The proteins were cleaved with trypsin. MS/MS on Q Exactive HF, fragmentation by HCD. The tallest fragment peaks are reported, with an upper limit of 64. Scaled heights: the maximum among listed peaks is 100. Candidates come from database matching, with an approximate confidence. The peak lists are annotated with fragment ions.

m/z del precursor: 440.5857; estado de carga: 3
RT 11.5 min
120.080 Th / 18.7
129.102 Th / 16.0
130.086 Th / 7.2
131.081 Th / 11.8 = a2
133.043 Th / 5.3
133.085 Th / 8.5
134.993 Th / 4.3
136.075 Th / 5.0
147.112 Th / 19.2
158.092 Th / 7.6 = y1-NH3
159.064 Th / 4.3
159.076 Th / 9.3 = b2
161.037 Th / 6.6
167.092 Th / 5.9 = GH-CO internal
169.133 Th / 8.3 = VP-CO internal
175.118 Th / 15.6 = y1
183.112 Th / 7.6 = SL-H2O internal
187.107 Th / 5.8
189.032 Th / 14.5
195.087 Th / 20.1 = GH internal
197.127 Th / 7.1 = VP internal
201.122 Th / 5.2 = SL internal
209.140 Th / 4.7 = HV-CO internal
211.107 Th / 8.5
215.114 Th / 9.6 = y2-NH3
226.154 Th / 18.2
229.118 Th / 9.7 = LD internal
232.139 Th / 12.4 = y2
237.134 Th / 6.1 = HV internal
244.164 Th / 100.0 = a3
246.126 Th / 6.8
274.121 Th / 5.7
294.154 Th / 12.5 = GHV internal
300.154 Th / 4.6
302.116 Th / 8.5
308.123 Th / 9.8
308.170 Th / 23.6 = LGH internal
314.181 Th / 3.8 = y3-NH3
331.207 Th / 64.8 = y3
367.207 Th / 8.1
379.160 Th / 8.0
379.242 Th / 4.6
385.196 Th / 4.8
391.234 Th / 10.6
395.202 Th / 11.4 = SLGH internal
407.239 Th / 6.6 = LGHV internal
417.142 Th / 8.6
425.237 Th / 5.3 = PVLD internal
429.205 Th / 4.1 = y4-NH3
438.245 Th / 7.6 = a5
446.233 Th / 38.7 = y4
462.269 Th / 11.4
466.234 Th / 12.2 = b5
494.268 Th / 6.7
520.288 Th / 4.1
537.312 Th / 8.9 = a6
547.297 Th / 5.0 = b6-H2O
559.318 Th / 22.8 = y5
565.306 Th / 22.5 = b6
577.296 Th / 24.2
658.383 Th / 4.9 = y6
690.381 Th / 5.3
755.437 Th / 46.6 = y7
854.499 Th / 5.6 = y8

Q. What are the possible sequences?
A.
1. ASLGHVPVLDVGR - 99%